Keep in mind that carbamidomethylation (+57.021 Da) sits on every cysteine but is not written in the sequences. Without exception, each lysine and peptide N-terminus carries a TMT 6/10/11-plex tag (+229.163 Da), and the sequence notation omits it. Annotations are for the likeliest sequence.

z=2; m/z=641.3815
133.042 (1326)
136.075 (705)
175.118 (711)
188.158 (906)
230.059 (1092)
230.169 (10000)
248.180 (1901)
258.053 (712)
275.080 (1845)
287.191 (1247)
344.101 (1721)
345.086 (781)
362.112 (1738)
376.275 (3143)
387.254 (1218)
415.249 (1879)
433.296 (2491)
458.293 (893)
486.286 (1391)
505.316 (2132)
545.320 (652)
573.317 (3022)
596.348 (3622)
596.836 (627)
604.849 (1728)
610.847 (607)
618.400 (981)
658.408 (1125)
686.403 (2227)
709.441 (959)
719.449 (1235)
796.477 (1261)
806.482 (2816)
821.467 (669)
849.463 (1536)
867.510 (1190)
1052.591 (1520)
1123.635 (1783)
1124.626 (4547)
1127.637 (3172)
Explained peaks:
- y1+ +K, 376.28
- y2+ +G, 433.30
- y4+ +LY, 709.44
- y5+ +S, 796.48
- y6+ +A, 867.51
- b1+ +G, 287.19
- b2+ +Q, 415.25
- b3+ +A, 486.29
- b4+ +S, 573.32
- b5+ +L, 686.40
- b6+ +Y, 849.46
- a2+, 387.25
- a3+, 458.29
- a4+, 545.32
- a5+, 658.41
- a6+, 821.47
- Y immonium, 136.08
- cleaved tag, 230.17
Candidates, best first: {"GQASLYGK": "high"}
Modifications: only the fixed ones
Chemical formula: C52[13C]8H98N12[15N]2O16
Mass error: -0.8 ppm
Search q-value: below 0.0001
Protein's organism: Homo sapiens
Residues the ladder does not order: none

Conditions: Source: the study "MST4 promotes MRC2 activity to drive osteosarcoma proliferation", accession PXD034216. organism=Homo sapiens. Sample conditions: strain: SaOS-2; material: osteosarcoma cells; tmt mix: MST4 overexpression and empty vector control, three replicates each. enzyme=trypsin. Acquisition: HCD on Orbitrap Fusion.